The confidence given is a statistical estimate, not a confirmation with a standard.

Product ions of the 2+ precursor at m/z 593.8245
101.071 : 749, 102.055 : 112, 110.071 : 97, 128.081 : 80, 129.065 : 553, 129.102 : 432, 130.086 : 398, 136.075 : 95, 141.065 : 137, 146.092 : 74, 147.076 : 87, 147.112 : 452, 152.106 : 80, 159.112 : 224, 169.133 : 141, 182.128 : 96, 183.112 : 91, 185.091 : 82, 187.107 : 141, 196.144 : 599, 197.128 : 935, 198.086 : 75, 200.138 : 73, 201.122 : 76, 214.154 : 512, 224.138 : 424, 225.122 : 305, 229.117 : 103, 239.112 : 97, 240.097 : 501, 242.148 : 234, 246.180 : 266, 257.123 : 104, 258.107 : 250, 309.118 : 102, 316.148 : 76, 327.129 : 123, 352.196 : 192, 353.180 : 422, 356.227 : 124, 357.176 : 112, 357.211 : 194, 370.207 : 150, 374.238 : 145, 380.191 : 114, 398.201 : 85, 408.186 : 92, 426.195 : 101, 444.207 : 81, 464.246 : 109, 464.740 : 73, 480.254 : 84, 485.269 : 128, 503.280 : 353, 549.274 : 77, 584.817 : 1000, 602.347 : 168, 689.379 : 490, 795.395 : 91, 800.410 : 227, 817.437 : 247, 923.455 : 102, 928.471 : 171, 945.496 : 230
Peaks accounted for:
147.112  y1+
246.180  y2+
374.238  y3+
503.280  y4+
602.347  y5+
689.379  y6+
817.437  y7+
945.496  y8+
242.148  b2+
370.207  b3+
129.102  y1-H2O+
130.086  y1-NH3+
356.227  y3-H2O+
357.211  y3-NH3+
485.269  y4-H2O+
800.410  y7-NH3+
928.471  y8-NH3+
464.246  y8-H2O++
464.740  y8-NH3++
224.138  b2-H2O+
225.122  b2-NH3+
352.196  b3-H2O+
353.180  b3-NH3+
480.254  b4-H2O+
795.395  b7-H2O+
923.455  b8-H2O+
101.071  a1+
214.154  a2+
584.817  precursor-H2O++
159.112  int. SV-CO
187.107  int. SV
201.122  int. VE-CO
229.117  int. VE
240.097  int. EQ-H2O
257.123  int. QQ
258.107  int. EQ
316.148  int. SVE
357.176  int. VEQ
444.207  int. QSVE
102.055  Imm-E
Interpretation: QLQQSVEQVK
Probability: 99%
Could also be: none
Modified residues: none
Molecular formula: C50H87N15O18
Theoretical neutral mass: 1185.6354 Da
Precursor error: -0.8 ppm
Cleavages seen: 8 of 9
Protein match: Bm7382, isoform b (Bm7382, A0A1I9G0R5)
Protein positions: 44-53
Residues the ladder does not order: Q1-L2

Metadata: The sample comes from Brugia malayi. Experimental condition: material: microfilariae; time: microfilariae; treatment: PNGase F deglycosylation in 18O water; extract: total tryptic peptides (no enrichment). Cleavage enzyme: trypsin. Mass spectrometer: Q Exactive. Fragmentation method: HCD.